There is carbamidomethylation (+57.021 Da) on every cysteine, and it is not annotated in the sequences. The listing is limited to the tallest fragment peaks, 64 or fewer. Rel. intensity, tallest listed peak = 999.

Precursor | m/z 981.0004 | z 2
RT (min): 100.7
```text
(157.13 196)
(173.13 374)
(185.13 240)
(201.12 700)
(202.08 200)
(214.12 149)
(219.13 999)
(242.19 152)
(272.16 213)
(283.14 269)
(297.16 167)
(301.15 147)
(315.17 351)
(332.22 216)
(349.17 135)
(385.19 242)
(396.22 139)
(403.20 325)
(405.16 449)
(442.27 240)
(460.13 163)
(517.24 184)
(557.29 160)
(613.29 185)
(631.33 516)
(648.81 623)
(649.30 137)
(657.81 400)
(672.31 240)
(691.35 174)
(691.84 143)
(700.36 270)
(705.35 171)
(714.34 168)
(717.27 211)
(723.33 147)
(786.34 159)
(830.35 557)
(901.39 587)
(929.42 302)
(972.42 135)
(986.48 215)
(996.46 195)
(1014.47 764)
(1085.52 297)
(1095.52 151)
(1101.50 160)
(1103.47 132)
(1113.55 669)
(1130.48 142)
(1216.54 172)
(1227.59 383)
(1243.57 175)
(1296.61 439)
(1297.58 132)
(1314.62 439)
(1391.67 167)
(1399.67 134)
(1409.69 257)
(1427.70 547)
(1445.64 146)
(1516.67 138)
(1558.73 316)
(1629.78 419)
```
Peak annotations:
- 157.13: a2
- 185.13: b2
- 201.12: y2-H2O
- 202.08: int. NS
- 214.12: int. VN
- 219.13: y2
- 242.19: int. LK
- 272.16: int. ALS
- 283.14: int. VNS-H2O
- 297.16: int. NSI-H2O
- 301.15: int. VNS
- 315.17: int. NSI
- 332.22: y3
- 403.20: int. SIMA
- 442.27: b4
- 460.13: int. N[+0.9840]DND
- 557.29: b5
- 648.81: b12-H2O²⁺
- 649.30: b12-NH3²⁺
- 657.81: b12²⁺
- 705.35: b13-H2O²⁺
- 901.39: b8
- 986.48: a9
- 996.46: b9-H2O
- 1014.47: b9
- 1095.52: b10-H2O
- 1113.55: b10
- 1227.59: b11
- 1296.61: b12-H2O
- 1297.58: b12-NH3
- 1314.62: b12
- 1409.69: b13-H2O
- 1427.70: b13
- 1558.73: b14
- 1629.78: b15
Potential peptides:
- ALKEN[+0.9840]DNDIVNSIMALSI (prob. 98%)
Mods: deamidation on N5 | Formula: C83H141N21O31S | Calculated mass: 1959.9823 Da | Error: +2.0 ppm | Intensity explained: 65% | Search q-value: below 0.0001 | Source protein: Nascent polypeptide-associated complex subunit alpha (SMACR_01320, A0A8S8ZSP6) | Protein's organism: Sordaria macrospora | Stretches of unproven order: A1-L2, K3-E4, D6-D8, S17-I18

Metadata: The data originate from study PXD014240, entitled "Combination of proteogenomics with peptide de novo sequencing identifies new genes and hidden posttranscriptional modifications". The sample was obtained from Sordaria macrospora. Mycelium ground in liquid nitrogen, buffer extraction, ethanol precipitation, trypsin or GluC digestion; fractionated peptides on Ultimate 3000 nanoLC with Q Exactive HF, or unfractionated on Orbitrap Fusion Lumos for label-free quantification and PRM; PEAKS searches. Sample details: strain: R19027 (wild type); genotype: wild type; genome: PRJNA391581; material: mycelium; time: 7 days; medium: BMM liquid medium; method: trypsin digestion, pH 8. Proteolytic enzyme: trypsin.